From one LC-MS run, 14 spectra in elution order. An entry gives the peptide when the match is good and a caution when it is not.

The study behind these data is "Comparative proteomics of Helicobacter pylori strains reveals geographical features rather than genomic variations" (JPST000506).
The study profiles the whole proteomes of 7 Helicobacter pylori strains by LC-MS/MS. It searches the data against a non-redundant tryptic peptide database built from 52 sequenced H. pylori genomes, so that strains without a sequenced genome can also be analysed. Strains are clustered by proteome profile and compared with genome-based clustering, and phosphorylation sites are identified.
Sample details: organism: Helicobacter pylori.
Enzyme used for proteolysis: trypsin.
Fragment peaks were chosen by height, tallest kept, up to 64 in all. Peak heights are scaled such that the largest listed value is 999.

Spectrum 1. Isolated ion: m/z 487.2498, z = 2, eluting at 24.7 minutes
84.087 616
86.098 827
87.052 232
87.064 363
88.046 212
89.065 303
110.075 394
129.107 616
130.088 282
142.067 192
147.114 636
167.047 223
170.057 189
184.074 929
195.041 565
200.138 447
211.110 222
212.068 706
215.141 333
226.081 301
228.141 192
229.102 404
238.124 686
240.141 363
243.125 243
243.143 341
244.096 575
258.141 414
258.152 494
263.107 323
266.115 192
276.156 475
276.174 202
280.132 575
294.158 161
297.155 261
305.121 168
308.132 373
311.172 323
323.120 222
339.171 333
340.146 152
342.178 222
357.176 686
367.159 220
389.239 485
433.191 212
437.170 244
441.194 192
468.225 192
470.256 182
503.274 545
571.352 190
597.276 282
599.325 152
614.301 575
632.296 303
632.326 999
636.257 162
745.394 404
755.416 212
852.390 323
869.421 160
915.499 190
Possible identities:
  NNIENLEK - good, 95%
Peak labels:
84.087 616 unknown
86.098 827 immonium L/I
87.052 232 unknown
87.064 363 unknown
88.046 212 unknown
89.065 303 unknown
110.075 394 unknown
129.107 616 unknown
130.088 282 y1-NH3+
142.067 192 unknown
147.114 636 y1+
167.047 223 unknown
170.057 189 unknown
184.074 929 unknown
195.041 565 unknown
200.138 447 unknown
211.110 222 unknown
212.068 706 b2-NH3+
215.141 333 unknown
226.081 301 unknown
228.141 192 unknown
229.102 404 unknown
238.124 686 unknown
240.141 363 unknown
243.125 243 unknown
243.143 341 y4-H2O++
244.096 575 unknown
258.141 414 y2-H2O+
258.152 494 unknown
263.107 323 unknown
266.115 192 unknown
276.156 475 y2+
276.174 202 unknown
280.132 575 unknown
294.158 161 unknown
297.155 261 unknown
305.121 168 unknown
308.132 373 unknown
311.172 323 unknown
323.120 222 unknown
339.171 333 unknown
340.146 152 unknown
342.178 222 b3+
357.176 686 internal NIE
367.159 220 unknown
389.239 485 y3+
433.191 212 unknown
437.170 244 unknown
441.194 192 unknown
468.225 192 unknown
470.256 182 unknown
503.274 545 unknown
571.352 190 unknown
597.276 282 unknown
599.325 152 unknown
614.301 575 unknown
632.296 303 unknown
632.326 999 y5+
636.257 162 unknown
745.394 404 unknown
755.416 212 unknown
852.390 323 unknown
869.421 160 unknown
915.499 190 unknown

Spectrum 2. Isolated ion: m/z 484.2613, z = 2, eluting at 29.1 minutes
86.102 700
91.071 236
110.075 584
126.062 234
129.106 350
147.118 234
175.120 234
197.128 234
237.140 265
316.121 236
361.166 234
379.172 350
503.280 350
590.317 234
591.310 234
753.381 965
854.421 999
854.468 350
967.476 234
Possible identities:
  ITYSQVTR - firm, 98%
Peak labels:
86.102 700 unknown
91.071 236 unknown
110.075 584 unknown
126.062 234 unknown
129.106 350 unknown
147.118 234 unknown
175.120 234 y1+
197.128 234 b2-H2O+
237.140 265 unknown
316.121 236 unknown
361.166 234 unknown
379.172 350 unknown
503.280 350 unknown
590.317 234 y5+
591.310 234 unknown
753.381 965 y6+
854.421 999 y7+
854.468 350 unknown
967.476 234 unknown

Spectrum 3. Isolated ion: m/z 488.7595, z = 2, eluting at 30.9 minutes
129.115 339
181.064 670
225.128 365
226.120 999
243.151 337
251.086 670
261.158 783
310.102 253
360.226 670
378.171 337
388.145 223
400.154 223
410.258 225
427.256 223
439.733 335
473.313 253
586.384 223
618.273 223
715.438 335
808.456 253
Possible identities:
  NM[+15.9949]ELLVNK - firm, 99%
Peak labels:
129.115 339 unknown
181.064 670 unknown
225.128 365 unknown
226.120 999 unknown
243.151 337 unknown
251.086 670 unknown
261.158 783 y2+
310.102 253 unknown
360.226 670 y3+
378.171 337 unknown
388.145 223 unknown
400.154 223 unknown
410.258 225 unknown
427.256 223 unknown
439.733 335 unknown
473.313 253 y4+
586.384 223 y5+
618.273 223 unknown
715.438 335 y6+
808.456 253 unknown

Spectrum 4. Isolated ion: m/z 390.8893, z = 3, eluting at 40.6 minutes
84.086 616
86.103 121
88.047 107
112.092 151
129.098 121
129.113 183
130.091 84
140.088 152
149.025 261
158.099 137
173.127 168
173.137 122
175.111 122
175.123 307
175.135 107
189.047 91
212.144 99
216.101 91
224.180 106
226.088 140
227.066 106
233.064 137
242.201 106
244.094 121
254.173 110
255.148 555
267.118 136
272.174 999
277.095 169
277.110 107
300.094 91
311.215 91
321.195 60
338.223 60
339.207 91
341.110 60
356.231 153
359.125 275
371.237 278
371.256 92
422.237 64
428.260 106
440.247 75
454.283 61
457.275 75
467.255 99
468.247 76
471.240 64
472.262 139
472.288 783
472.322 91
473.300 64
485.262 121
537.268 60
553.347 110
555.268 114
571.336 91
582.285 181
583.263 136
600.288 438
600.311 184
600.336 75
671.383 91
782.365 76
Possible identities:
  KLNEDVTVPR - firm, 99%
Peak labels:
84.086 616 unknown
86.103 121 unknown
88.047 107 unknown
112.092 151 unknown
129.098 121 unknown
129.113 183 immonium R
130.091 84 unknown
140.088 152 unknown
149.025 261 unknown
158.099 137 unknown
173.127 168 unknown
173.137 122 unknown
175.111 122 unknown
175.123 307 unknown
175.135 107 unknown
189.047 91 unknown
212.144 99 unknown
216.101 91 unknown
224.180 106 b2-H2O+
226.088 140 unknown
227.066 106 unknown
233.064 137 unknown
242.201 106 unknown
244.094 121 unknown
254.173 110 unknown
255.148 555 y2-NH3+
267.118 136 unknown
272.174 999 y2+
277.095 169 unknown
277.110 107 unknown
300.094 91 unknown
311.215 91 unknown
321.195 60 unknown
338.223 60 b3-H2O+
339.207 91 b3-NH3+
341.110 60 unknown
356.231 153 b3+
359.125 275 unknown
371.237 278 y3+
371.256 92 unknown
422.237 64 unknown
428.260 106 unknown
440.247 75 unknown
454.283 61 y4-H2O+
457.275 75 a4+
467.255 99 b4-H2O+
468.247 76 b4-NH3+
471.240 64 unknown
472.262 139 unknown
472.288 783 y4+
472.322 91 unknown
473.300 64 unknown
485.262 121 b4+
537.268 60 unknown
553.347 110 y5-H2O+
555.268 114 unknown
571.336 91 unknown
582.285 181 b5-H2O+
583.263 136 b5-NH3+
600.288 438 b5+
600.311 184 unknown
600.336 75 unknown
671.383 91 unknown
782.365 76 unknown

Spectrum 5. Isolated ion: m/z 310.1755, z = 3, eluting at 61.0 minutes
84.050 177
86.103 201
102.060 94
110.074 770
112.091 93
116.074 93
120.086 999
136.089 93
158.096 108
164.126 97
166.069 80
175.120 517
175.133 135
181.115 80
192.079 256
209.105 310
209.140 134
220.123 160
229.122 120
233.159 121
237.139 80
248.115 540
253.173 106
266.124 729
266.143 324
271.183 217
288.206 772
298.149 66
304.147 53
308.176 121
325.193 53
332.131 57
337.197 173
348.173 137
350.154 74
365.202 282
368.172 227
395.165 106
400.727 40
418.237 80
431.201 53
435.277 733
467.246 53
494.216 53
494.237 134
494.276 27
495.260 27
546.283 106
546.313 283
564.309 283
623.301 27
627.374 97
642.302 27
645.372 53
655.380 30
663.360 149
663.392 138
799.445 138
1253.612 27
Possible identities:
  GAHVEFLR - firm, 99%
Peak labels:
84.050 177 unknown
86.103 201 unknown
102.060 94 unknown
110.074 770 immonium H
112.091 93 unknown
116.074 93 unknown
120.086 999 unknown
136.089 93 unknown
158.096 108 y1-NH3+
164.126 97 unknown
166.069 80 unknown
175.120 517 y1+
175.133 135 unknown
181.115 80 unknown
192.079 256 unknown
209.105 310 unknown
209.140 134 unknown
220.123 160 unknown
229.122 120 unknown
233.159 121 unknown
237.139 80 unknown
248.115 540 b3-H2O+
253.173 106 unknown
266.124 729 b3+
266.143 324 unknown
271.183 217 y2-NH3+
288.206 772 y2+
298.149 66 unknown
304.147 53 unknown
308.176 121 internal AHV
325.193 53 unknown
332.131 57 unknown
337.197 173 unknown
348.173 137 unknown
350.154 74 unknown
365.202 282 b4+
368.172 227 unknown
395.165 106 unknown
400.727 40 y6++
418.237 80 y3-NH3+
431.201 53 unknown
435.277 733 y3+
467.246 53 unknown
494.216 53 unknown
494.237 134 b5+
494.276 27 unknown
495.260 27 unknown
546.283 106 unknown
546.313 283 y4-H2O+
564.309 283 y4+
623.301 27 b6-H2O+
627.374 97 unknown
642.302 27 unknown
645.372 53 y5-H2O+
655.380 30 unknown
663.360 149 unknown
663.392 138 y5+
799.445 138 unknown
1253.612 27 unknown

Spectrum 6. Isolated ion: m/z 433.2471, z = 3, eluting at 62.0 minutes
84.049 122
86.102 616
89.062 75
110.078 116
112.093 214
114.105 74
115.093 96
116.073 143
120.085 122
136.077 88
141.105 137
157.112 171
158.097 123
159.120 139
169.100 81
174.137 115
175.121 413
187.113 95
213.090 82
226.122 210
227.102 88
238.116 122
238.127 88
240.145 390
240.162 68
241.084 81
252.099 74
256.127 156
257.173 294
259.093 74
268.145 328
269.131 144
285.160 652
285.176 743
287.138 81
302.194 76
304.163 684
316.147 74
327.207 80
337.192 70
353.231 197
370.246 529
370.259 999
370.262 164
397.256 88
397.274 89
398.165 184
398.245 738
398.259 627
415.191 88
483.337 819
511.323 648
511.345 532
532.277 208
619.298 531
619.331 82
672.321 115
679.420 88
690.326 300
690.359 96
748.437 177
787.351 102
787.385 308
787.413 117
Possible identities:
  RQILPASVEER - firm, 98%
Peak labels:
84.049 122 unknown
86.102 616 unknown
89.062 75 unknown
110.078 116 unknown
112.093 214 unknown
114.105 74 unknown
115.093 96 unknown
116.073 143 unknown
120.085 122 unknown
136.077 88 unknown
141.105 137 unknown
157.112 171 unknown
158.097 123 unknown
159.120 139 unknown
169.100 81 unknown
174.137 115 unknown
175.121 413 y1+
187.113 95 unknown
213.090 82 unknown
226.122 210 unknown
227.102 88 unknown
238.116 122 internal PAS-H2O
238.127 88 unknown
240.145 390 unknown
240.162 68 unknown
241.084 81 unknown
252.099 74 unknown
256.127 156 internal PAS
257.173 294 a2+
259.093 74 unknown
268.145 328 b2-NH3+
269.131 144 unknown
285.160 652 unknown
285.176 743 unknown
287.138 81 y2-NH3+
302.194 76 unknown
304.163 684 y2+
316.147 74 unknown
327.207 80 unknown
337.192 70 unknown
353.231 197 unknown
370.246 529 unknown
370.259 999 a3+
370.262 164 unknown
397.256 88 unknown
397.274 89 unknown
398.165 184 unknown
398.245 738 b3+
398.259 627 unknown
415.191 88 y3-H2O+
483.337 819 a4+
511.323 648 unknown
511.345 532 b4+
532.277 208 y4+
619.298 531 y5+
619.331 82 unknown
672.321 115 y6-H2O+
679.420 88 b6+
690.326 300 unknown
690.359 96 unknown
748.437 177 b7-H2O+
787.351 102 unknown
787.385 308 y7+
787.413 117 unknown

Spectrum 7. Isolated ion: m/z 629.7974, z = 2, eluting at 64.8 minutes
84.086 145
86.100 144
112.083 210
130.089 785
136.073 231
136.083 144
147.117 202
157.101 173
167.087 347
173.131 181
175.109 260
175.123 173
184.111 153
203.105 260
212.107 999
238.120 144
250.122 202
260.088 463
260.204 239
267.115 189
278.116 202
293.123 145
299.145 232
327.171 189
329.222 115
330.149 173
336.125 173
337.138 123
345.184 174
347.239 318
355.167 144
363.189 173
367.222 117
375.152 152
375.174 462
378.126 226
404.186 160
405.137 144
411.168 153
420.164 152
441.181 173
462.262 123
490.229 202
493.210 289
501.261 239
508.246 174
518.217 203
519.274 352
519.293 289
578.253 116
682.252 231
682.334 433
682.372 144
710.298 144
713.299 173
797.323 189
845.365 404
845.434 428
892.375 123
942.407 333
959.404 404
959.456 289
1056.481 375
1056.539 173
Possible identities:
  TTPNYYGDSIK - firm, 99%
Peak labels:
84.086 145 unknown
86.100 144 unknown
112.083 210 unknown
130.089 785 unknown
136.073 231 immonium Y
136.083 144 unknown
147.117 202 unknown
157.101 173 unknown
167.087 347 unknown
173.131 181 unknown
175.109 260 a2+
175.123 173 unknown
184.111 153 unknown
203.105 260 b2+
212.107 999 unknown
238.120 144 unknown
250.122 202 unknown
260.088 463 unknown
260.204 239 unknown
267.115 189 unknown
278.116 202 unknown
293.123 145 unknown
299.145 232 unknown
327.171 189 unknown
329.222 115 y3-H2O+
330.149 173 unknown
336.125 173 unknown
337.138 123 unknown
345.184 174 unknown
347.239 318 unknown
355.167 144 unknown
363.189 173 unknown
367.222 117 unknown
375.152 152 unknown
375.174 462 unknown
378.126 226 unknown
404.186 160 unknown
405.137 144 unknown
411.168 153 unknown
420.164 152 unknown
441.181 173 unknown
462.262 123 y4+
490.229 202 unknown
493.210 289 unknown
501.261 239 y5-H2O+
508.246 174 unknown
518.217 203 unknown
519.274 352 y5+
519.293 289 unknown
578.253 116 unknown
682.252 231 unknown
682.334 433 y6+
682.372 144 unknown
710.298 144 unknown
713.299 173 unknown
797.323 189 unknown
845.365 404 unknown
845.434 428 unknown
892.375 123 unknown
942.407 333 y8-NH3+
959.404 404 unknown
959.456 289 y8+
1056.481 375 y9+
1056.539 173 unknown

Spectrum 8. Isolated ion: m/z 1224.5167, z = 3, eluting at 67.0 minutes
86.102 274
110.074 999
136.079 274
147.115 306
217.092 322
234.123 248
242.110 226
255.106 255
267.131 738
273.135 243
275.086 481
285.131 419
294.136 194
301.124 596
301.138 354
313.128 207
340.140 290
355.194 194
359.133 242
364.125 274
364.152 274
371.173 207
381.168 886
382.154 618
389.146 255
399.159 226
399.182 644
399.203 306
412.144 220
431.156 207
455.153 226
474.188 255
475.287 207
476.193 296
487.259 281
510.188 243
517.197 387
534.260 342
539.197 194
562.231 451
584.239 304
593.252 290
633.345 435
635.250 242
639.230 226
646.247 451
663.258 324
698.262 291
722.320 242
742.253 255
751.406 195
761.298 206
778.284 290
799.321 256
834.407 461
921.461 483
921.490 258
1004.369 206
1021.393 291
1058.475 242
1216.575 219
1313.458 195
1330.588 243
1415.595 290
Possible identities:
  NFHYTDENGNGTTINC[+57.0215]GGSTNSNGTHSSNGTNTLK - tentative, 60%
Peak labels:
86.102 274 unknown
110.074 999 immonium H
136.079 274 unknown
147.115 306 y1+
217.092 322 unknown
234.123 248 a2+
242.110 226 unknown
255.106 255 unknown
267.131 738 unknown
273.135 243 unknown
275.086 481 unknown
285.131 419 unknown
294.136 194 unknown
301.124 596 unknown
301.138 354 unknown
313.128 207 unknown
340.140 290 unknown
355.194 194 unknown
359.133 242 unknown
364.125 274 unknown
364.152 274 unknown
371.173 207 unknown
381.168 886 b3-H2O+
382.154 618 b3-NH3+
389.146 255 unknown
399.159 226 unknown
399.182 644 b3+
399.203 306 unknown
412.144 220 unknown
431.156 207 unknown
455.153 226 unknown
474.188 255 unknown
475.287 207 y4+
476.193 296 unknown
487.259 281 unknown
510.188 243 unknown
517.197 387 unknown
534.260 342 unknown
539.197 194 unknown
562.231 451 b4+
584.239 304 unknown
593.252 290 unknown
633.345 435 y6+
635.250 242 unknown
639.230 226 unknown
646.247 451 b5-NH3+
663.258 324 unknown
698.262 291 unknown
722.320 242 unknown
742.253 255 unknown
751.406 195 unknown
761.298 206 b6-NH3+
778.284 290 unknown
799.321 256 unknown
834.407 461 unknown
921.461 483 y9+
921.490 258 unknown
1004.369 206 b8-NH3+
1021.393 291 b8+
1058.475 242 unknown
1216.575 219 y12+
1313.458 195 unknown
1330.588 243 unknown
1415.595 290 unknown

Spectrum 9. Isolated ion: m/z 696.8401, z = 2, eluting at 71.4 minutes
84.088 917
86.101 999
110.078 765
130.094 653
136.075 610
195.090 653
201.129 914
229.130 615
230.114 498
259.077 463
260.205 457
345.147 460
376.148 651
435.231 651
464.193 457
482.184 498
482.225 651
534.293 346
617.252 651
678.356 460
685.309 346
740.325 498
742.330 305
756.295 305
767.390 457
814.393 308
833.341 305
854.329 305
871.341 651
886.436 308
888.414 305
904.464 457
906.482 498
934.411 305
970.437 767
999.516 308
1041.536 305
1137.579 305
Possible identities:
  VEM[+15.9949]IHTQDYIK - good, 90%
Peak labels:
84.088 917 unknown
86.101 999 unknown
110.078 765 unknown
130.094 653 unknown
136.075 610 immonium Y
195.090 653 unknown
201.129 914 unknown
229.130 615 unknown
230.114 498 unknown
259.077 463 unknown
260.205 457 unknown
345.147 460 unknown
376.148 651 b3+
435.231 651 unknown
464.193 457 unknown
482.184 498 unknown
482.225 651 unknown
534.293 346 unknown
617.252 651 unknown
678.356 460 unknown
685.309 346 unknown
740.325 498 unknown
742.330 305 unknown
756.295 305 unknown
767.390 457 y6+
814.393 308 unknown
833.341 305 unknown
854.329 305 unknown
871.341 651 unknown
886.436 308 y7-H2O+
888.414 305 unknown
904.464 457 y7+
906.482 498 unknown
934.411 305 unknown
970.437 767 b8+
999.516 308 y8-H2O+
1041.536 305 unknown
1137.579 305 unknown

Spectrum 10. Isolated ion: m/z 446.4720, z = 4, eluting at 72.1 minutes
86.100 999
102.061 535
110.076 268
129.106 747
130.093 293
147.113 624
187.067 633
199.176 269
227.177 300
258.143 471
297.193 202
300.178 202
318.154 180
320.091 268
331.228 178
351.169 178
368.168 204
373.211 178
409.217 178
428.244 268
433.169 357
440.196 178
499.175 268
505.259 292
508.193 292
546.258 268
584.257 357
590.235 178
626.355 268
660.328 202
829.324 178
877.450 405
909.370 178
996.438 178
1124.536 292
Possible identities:
  ILGM[+15.9949]DLSC[+57.0215]GGHLTHGAK - good, 90%
Peak labels:
86.100 999 unknown
102.061 535 unknown
110.076 268 unknown
129.106 747 unknown
130.093 293 unknown
147.113 624 y1+
187.067 633 unknown
199.176 269 unknown
227.177 300 b2+
258.143 471 y3-NH3+
297.193 202 unknown
300.178 202 unknown
318.154 180 unknown
320.091 268 internal GM[+15.9949]D
331.228 178 unknown
351.169 178 unknown
368.168 204 unknown
373.211 178 y7-H2O++
409.217 178 internal GHLT
428.244 268 unknown
433.169 357 unknown
440.196 178 unknown
499.175 268 unknown
505.259 292 unknown
508.193 292 unknown
546.258 268 b5+
584.257 357 unknown
590.235 178 unknown
626.355 268 y6+
660.328 202 unknown
829.324 178 unknown
877.450 405 y9+
909.370 178 unknown
996.438 178 unknown
1124.536 292 y11+

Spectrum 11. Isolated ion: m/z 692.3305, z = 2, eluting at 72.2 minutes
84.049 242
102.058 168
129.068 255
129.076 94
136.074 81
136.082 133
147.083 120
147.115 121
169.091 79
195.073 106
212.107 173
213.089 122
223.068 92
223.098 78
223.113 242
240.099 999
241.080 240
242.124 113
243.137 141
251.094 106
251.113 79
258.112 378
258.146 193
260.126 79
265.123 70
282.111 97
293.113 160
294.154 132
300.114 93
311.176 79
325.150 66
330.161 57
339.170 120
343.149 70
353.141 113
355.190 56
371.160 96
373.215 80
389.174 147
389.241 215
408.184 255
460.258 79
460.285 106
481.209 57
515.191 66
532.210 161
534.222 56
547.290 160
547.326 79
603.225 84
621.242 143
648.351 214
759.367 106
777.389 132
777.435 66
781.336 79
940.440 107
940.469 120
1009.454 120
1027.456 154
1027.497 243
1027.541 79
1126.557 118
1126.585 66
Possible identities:
  EQVSYETSALEK - firm, 99%
Peak labels:
84.049 242 unknown
102.058 168 unknown
129.068 255 unknown
129.076 94 unknown
136.074 81 immonium Y
136.082 133 unknown
147.083 120 unknown
147.115 121 y1+
169.091 79 unknown
195.073 106 unknown
212.107 173 unknown
213.089 122 unknown
223.068 92 unknown
223.098 78 unknown
223.113 242 unknown
240.099 999 b2-H2O+
241.080 240 b2-NH3+
242.124 113 unknown
243.137 141 unknown
251.094 106 unknown
251.113 79 unknown
258.112 378 b2+
258.146 193 y2-H2O+
260.126 79 internal TSA
265.123 70 unknown
282.111 97 unknown
293.113 160 unknown
294.154 132 unknown
300.114 93 unknown
311.176 79 unknown
325.150 66 unknown
330.161 57 unknown
339.170 120 b3-H2O+
343.149 70 unknown
353.141 113 unknown
355.190 56 unknown
371.160 96 unknown
373.215 80 unknown
389.174 147 unknown
389.241 215 y3+
408.184 255 unknown
460.258 79 unknown
460.285 106 y4+
481.209 57 unknown
515.191 66 unknown
532.210 161 unknown
534.222 56 unknown
547.290 160 unknown
547.326 79 unknown
603.225 84 unknown
621.242 143 unknown
648.351 214 y6+
759.367 106 unknown
777.389 132 y7+
777.435 66 unknown
781.336 79 unknown
940.440 107 unknown
940.469 120 y8+
1009.454 120 unknown
1027.456 154 unknown
1027.497 243 y9+
1027.541 79 unknown
1126.557 118 y10+
1126.585 66 unknown

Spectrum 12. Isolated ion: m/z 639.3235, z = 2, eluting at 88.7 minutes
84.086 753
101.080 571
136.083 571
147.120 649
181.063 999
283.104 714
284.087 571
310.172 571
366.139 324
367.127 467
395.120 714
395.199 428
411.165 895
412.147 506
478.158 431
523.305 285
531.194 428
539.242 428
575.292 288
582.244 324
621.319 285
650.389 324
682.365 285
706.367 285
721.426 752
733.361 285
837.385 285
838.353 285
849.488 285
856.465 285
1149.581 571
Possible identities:
  QNGEQALNLYK - firm, 99%
Peak labels:
84.086 753 unknown
101.080 571 unknown
136.083 571 unknown
147.120 649 unknown
181.063 999 unknown
283.104 714 b3-NH3+
284.087 571 unknown
310.172 571 y2+
366.139 324 unknown
367.127 467 unknown
395.120 714 unknown
395.199 428 unknown
411.165 895 b4-H2O+
412.147 506 b4-NH3+
478.158 431 unknown
523.305 285 unknown
531.194 428 unknown
539.242 428 unknown
575.292 288 y10++
582.244 324 unknown
621.319 285 unknown
650.389 324 y5+
682.365 285 unknown
706.367 285 unknown
721.426 752 y6+
733.361 285 unknown
837.385 285 b8-H2O+
838.353 285 b8-NH3+
849.488 285 y7+
856.465 285 unknown
1149.581 571 y10+

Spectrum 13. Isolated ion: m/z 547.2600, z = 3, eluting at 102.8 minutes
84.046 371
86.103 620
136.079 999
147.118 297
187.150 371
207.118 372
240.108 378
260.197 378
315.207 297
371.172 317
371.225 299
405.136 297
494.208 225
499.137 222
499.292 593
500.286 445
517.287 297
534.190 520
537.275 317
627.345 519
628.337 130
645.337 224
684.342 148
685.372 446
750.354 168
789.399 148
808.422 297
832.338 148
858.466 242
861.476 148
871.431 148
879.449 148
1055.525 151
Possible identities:
  M[+15.9949]QEELNAYQQEIK - good, 90%
Peak labels:
84.046 371 unknown
86.103 620 unknown
136.079 999 unknown
147.118 297 unknown
187.150 371 unknown
207.118 372 unknown
240.108 378 unknown
260.197 378 y2+
315.207 297 unknown
371.172 317 unknown
371.225 299 y3-H2O+
405.136 297 b3+
494.208 225 unknown
499.137 222 unknown
499.292 593 y4-H2O+
500.286 445 unknown
517.287 297 unknown
534.190 520 b4+
537.275 317 unknown
627.345 519 y5-H2O+
628.337 130 y5-NH3+
645.337 224 unknown
684.342 148 unknown
685.372 446 unknown
750.354 168 unknown
789.399 148 unknown
808.422 297 y6+
832.338 148 b7+
858.466 242 unknown
861.476 148 unknown
871.431 148 unknown
879.449 148 y7+
1055.525 151 unknown

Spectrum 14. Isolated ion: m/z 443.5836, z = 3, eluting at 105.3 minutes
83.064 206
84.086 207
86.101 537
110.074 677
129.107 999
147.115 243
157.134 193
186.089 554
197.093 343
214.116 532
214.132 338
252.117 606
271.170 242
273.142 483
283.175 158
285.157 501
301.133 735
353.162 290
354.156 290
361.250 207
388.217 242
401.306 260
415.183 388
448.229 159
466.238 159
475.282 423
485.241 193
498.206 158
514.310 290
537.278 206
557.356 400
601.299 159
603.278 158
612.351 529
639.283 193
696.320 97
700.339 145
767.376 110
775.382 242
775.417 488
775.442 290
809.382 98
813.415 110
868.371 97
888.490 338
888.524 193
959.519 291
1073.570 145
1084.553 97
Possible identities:
  GVVNAIYHNTIK - firm, 99%
Peak labels:
83.064 206 unknown
84.086 207 unknown
86.101 537 unknown
110.074 677 immonium H
129.107 999 unknown
147.115 243 y1+
157.134 193 unknown
186.089 554 unknown
197.093 343 unknown
214.116 532 unknown
214.132 338 unknown
252.117 606 unknown
271.170 242 unknown
273.142 483 unknown
283.175 158 unknown
285.157 501 internal VNA
301.133 735 unknown
353.162 290 unknown
354.156 290 unknown
361.250 207 y3+
388.217 242 unknown
401.306 260 unknown
415.183 388 unknown
448.229 159 unknown
466.238 159 internal HNTI
475.282 423 y4+
485.241 193 unknown
498.206 158 unknown
514.310 290 unknown
537.278 206 unknown
557.356 400 unknown
601.299 159 unknown
603.278 158 unknown
612.351 529 y5+
639.283 193 unknown
696.320 97 unknown
700.339 145 unknown
767.376 110 unknown
775.382 242 unknown
775.417 488 y6+
775.442 290 unknown
809.382 98 unknown
813.415 110 unknown
868.371 97 unknown
888.490 338 y7+
888.524 193 unknown
959.519 291 y8+
1073.570 145 y9+
1084.553 97 unknown